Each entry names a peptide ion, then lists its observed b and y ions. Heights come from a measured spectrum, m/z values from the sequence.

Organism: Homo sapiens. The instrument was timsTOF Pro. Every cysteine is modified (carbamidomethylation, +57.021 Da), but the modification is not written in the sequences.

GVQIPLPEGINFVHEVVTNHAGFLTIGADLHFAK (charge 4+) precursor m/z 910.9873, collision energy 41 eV
285.156 ... 89 b3
502.277 ... 44 y4
608.377 ... 40 b6
799.428 ... 100 y15²⁺
858.447 ... 37 y8
1072.579 ... 25 y10
1185.663 ... 5 y11
1319.182 ... 85 y24²⁺

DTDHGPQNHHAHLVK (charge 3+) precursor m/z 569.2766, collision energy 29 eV
246.181 ... 85 y2
496.324 ... 67 y4
526.189 ... 65 b5
567.361 ... 25 y5
570.234 ... 74 b10²⁺
674.282 ... 100 b12²⁺
704.420 ... 83 y6
730.824 ... 70 b13²⁺
841.479 ... 65 y7
955.522 ... 71 y8
1139.461 ... 73 b10

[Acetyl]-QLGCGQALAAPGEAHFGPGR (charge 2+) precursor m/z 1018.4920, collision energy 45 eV
670.342 ... 43 y6
741.379 ... 51 y7
870.414 ... 51 b8
870.422 ... 100 y8
1012.488 ... 87 b10
1024.496 ... 6 y10
1295.605 ... 42 b13

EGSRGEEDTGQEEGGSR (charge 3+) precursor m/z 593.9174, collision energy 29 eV
319.172 ... 74 y3
376.194 ... 52 y4
381.672 ... 85 y7²⁺
430.204 ... 44 b4
481.197 ... 58 b9²⁺
487.226 ... 53 b5
505.237 ... 47 y5
509.707 ... 100 b10²⁺
518.221 ... 52 y10²⁺
582.742 ... 90 y11²⁺
616.269 ... 47 b6
634.279 ... 60 y6
638.258 ... 84 b12²⁺
745.311 ... 13 b7
762.338 ... 52 y7
803.317 ... 58 b16²⁺
819.359 ... 37 y8
860.338 ... 59 b8
961.386 ... 54 b9
1018.407 ... 68 b10
1146.466 ... 38 b11
1275.508 ... 28 b12